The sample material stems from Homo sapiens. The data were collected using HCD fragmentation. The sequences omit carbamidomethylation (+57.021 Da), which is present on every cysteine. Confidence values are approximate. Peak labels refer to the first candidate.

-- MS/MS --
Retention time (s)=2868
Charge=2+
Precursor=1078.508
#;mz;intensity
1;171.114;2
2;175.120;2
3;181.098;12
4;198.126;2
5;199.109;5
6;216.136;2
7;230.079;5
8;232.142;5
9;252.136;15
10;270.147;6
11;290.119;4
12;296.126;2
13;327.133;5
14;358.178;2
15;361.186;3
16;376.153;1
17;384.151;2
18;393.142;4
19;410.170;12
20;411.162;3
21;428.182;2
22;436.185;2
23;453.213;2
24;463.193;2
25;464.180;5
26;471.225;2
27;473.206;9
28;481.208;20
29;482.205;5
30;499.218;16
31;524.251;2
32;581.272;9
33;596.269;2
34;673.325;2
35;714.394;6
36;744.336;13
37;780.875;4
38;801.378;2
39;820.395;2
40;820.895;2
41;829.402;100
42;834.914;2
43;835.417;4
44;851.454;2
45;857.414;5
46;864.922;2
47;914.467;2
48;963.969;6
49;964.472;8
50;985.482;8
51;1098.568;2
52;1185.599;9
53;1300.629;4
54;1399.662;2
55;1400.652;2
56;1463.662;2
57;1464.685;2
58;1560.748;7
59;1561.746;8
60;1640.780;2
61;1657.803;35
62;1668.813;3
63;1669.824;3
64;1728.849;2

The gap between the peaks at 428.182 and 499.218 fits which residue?
The distance between the peaks is 71.036, which fits the residue mass of alanine (A), 71.037.

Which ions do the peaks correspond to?
y1 at 175.120 | y2 at 232.142 | y3 at 361.186 | y4 at 524.251 | y5 at 581.272 | y6 at 744.336 | y7 at 857.414 | y8 at 985.482 | y9 at 1098.568 | y10 at 1185.599 | y11 at 1300.629 | y13 at 1560.748 | y13++ at 780.875 | y14 at 1657.803 | y14++ at 829.402 | y15 at 1728.849 | y15++ at 864.922 | y17++ at 963.969 | b2 at 230.079 | b3 at 327.133 | b4 at 428.182 | b5 at 499.218 | b6 at 596.269 | y14-NH3 at 1640.780 | y14-H2O++ at 820.395 | y14-NH3++ at 820.895 | b4-H2O at 410.170 | b5-H2O at 481.208 | a5 at 471.225 | int PT-CO at 171.114 | int PT-H2O at 181.098 | int PT at 199.109 | int PTA-H2O at 252.136 | int PTA at 270.147 | int PPY at 358.178 | int PYD at 376.153 | int PPYD at 473.206 | int PPYDSI at 673.325 | y17++ M+1 at 964.472 | y13 M+1 at 1561.746

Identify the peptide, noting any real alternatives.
{"NDPTAPPYDSIQIYGYEGR": 0.99}

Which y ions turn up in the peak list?
y1, y2, y3, y4, y5, y6, y7, y8, y9, y10, y11, y13, y14, y15 and y17.

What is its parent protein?
Cadherin-11 (CDH11, P55287), residues 730 to 748 (other genes whose proteins hold it: 1).

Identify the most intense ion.
The peak at m/z 829.402 is y14++: the last 14 residues (PPYDSIQIYGYEGR), charge 2+.